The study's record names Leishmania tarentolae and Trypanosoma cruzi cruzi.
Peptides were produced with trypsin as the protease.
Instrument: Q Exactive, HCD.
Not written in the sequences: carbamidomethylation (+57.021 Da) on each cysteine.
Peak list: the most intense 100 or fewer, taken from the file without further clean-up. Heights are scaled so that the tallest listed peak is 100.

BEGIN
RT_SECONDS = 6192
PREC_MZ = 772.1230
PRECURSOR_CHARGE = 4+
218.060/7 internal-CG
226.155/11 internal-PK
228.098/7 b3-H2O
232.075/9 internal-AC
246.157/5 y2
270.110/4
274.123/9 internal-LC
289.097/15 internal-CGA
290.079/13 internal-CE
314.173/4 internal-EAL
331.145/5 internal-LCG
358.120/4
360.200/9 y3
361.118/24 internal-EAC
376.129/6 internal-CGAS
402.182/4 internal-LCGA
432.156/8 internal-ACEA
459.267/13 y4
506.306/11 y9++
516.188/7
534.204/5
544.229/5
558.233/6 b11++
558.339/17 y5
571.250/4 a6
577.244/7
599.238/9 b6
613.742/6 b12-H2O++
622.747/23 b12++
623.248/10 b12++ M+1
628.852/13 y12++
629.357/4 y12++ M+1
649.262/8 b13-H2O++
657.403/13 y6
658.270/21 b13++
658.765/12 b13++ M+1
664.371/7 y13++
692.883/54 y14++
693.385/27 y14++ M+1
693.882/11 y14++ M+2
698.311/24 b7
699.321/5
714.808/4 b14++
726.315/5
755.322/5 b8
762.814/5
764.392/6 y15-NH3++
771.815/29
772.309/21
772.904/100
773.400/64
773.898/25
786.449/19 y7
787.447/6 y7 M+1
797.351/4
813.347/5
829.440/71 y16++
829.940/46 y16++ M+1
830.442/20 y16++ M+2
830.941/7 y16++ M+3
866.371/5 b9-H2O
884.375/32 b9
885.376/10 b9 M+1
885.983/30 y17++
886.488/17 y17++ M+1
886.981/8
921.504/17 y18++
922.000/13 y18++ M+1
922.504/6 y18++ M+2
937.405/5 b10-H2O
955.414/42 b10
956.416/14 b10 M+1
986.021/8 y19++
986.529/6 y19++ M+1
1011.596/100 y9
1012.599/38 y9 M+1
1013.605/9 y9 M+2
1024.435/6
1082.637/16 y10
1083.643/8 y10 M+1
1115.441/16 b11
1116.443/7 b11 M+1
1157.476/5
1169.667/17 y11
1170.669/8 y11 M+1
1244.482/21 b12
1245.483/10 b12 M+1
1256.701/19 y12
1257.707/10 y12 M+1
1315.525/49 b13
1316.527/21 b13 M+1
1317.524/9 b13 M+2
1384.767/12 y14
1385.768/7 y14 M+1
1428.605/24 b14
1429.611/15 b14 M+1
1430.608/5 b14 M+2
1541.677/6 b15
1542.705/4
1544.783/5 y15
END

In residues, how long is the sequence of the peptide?
It contains 30 residues.

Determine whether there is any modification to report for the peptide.
Modifications to report: none.

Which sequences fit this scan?
1. ASSSEHVGEACEALLCGASSAPKEVVVNAR (confident)

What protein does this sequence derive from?
Uncharacterized protein (LtaPh_1912651, A0A640KEC3, Leishmania tarentolae), residues 371 to 400.

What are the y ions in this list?
y2, y3, y4, y5, y6, y7, y9, y10, y11, y12, y13, y14, y15, y16, y17, y18 and y19.